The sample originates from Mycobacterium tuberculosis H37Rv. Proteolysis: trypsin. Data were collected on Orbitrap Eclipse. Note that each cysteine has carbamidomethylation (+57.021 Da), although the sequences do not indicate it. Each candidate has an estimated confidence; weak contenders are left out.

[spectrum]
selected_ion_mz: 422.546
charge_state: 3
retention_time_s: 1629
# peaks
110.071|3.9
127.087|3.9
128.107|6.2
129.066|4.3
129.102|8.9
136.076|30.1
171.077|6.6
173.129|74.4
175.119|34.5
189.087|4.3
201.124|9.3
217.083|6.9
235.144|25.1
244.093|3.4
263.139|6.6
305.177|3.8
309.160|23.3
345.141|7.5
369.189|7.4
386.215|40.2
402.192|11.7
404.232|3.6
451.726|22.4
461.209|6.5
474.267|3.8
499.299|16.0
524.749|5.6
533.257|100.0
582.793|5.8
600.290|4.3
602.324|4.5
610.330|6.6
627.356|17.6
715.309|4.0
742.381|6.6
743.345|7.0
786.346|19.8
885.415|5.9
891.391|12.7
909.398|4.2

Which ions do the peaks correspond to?
immonium Y (136.076), a2 (173.129), y1 (175.119), b2 (201.124), internal VY-28 (235.144), internal VY (263.139), y5(2+) (309.160), y7(2+) (402.192), y8(2+) (451.726), y4 (461.209), y9-17(2+) (524.749), y9(2+) (533.257), y10(2+) (582.793), y5-17 (600.290), y6-17 (715.309), y7-17 (786.346), y8-17 (885.415)

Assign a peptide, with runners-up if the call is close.
  TVYVADRGNDR (confidence 99%)
Probably mixed in: TDQLPNR, 2+, precursor 422.22. Ions: b2 (217.083), b3 (345.141), y3 (386.215), y4 (499.299), y5 (627.356), y6 (742.381)